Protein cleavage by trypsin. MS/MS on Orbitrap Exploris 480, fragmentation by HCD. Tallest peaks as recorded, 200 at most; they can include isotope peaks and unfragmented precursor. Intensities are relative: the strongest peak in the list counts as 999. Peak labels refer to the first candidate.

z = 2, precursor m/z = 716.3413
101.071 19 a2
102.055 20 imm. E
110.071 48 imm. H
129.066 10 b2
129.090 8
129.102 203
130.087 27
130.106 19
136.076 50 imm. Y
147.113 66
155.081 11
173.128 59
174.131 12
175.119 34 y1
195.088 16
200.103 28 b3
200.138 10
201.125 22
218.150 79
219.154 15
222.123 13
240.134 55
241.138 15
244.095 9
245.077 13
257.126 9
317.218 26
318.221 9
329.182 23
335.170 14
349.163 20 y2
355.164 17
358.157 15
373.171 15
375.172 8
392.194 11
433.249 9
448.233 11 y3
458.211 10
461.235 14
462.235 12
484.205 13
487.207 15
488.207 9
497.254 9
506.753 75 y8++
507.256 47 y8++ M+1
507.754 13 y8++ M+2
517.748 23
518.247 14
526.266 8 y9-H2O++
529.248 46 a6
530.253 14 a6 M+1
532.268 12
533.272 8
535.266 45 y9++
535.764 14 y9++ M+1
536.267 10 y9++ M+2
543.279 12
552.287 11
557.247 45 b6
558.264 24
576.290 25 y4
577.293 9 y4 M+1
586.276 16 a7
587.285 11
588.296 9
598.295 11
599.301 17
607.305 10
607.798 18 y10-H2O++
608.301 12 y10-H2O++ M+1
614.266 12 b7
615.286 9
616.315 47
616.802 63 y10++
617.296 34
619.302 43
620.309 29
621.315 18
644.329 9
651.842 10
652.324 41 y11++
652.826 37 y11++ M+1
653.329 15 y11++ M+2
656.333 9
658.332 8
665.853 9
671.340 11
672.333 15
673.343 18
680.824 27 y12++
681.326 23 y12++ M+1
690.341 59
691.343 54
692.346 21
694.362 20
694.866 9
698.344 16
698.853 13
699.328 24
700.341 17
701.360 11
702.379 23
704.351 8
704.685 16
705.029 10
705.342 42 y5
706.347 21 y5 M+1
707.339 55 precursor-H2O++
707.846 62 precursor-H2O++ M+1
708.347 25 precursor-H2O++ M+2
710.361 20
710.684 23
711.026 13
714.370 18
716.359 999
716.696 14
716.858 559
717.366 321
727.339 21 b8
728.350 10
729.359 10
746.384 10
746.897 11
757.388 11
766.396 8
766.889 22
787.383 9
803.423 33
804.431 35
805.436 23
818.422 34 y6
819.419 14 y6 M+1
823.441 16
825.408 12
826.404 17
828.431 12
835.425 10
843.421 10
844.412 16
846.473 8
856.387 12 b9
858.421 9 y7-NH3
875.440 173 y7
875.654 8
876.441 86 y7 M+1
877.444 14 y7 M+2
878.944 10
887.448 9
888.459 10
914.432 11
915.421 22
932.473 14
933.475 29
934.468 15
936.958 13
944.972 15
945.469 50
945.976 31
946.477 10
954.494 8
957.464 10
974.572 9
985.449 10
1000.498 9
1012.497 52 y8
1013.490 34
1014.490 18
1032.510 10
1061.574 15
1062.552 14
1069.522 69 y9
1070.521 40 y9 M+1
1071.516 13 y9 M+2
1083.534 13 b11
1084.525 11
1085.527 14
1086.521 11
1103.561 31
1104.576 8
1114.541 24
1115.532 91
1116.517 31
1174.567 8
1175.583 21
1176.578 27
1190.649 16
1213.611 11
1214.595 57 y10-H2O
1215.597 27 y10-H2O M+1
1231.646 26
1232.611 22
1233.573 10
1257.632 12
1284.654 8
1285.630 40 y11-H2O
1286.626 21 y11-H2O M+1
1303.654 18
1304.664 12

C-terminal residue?
Arginine (R)

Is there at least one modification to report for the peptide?
Yes, record propionamide on C12.

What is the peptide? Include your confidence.
AGAYGHGLEQVC[+71.0371]R
Reliability: fairly high

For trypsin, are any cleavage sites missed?
Missed sites: 0.

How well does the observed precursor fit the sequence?
-3.1 ppm, based on a calculated m/z of 716.3435.

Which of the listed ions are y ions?
y1, y2, y3, y4, y5, y6, y7, y8, y9, y10, y11 and y12.